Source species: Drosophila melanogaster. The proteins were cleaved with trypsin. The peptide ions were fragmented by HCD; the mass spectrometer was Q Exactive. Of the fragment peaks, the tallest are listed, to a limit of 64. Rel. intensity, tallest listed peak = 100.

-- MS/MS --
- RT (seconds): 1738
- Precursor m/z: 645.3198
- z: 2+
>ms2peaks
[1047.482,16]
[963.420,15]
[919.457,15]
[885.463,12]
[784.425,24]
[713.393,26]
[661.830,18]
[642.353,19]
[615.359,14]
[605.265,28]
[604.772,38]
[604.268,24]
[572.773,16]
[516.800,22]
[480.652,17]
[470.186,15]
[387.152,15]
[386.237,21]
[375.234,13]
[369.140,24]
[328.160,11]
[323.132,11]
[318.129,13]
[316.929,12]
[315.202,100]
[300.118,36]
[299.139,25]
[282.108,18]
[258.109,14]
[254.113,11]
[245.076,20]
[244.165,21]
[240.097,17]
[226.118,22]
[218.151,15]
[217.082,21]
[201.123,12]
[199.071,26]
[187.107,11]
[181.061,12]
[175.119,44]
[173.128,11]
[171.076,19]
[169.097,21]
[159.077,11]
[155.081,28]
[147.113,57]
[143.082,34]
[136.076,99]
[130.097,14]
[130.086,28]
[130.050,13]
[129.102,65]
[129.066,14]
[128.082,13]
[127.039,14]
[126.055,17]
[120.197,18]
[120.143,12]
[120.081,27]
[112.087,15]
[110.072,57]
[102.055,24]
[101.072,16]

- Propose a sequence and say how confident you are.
  [Acetyl]-SSTSTAAANAAPAK, probability 0.99

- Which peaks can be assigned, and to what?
  a1 at 102.06 | y1-H2O at 129.10 | b1 at 130.05 | y1-NH3 at 130.09 | y1 at 147.11 | b2-H2O at 199.07 | y2-NH3 at 201.12 | b2 at 217.08 | y2 at 218.15 | b3-H2O at 300.12 | y3 at 315.20 | b3 at 318.13 | int. AAAN at 328.16 | y4 at 386.24 | b4-H2O at 387.15 | y7 at 642.35 | y8 at 713.39 | y9 at 784.43

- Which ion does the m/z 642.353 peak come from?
  The ion observed at m/z 642.353 is y7. It represents the last 7 residues (ANAAPAK), charge 1+.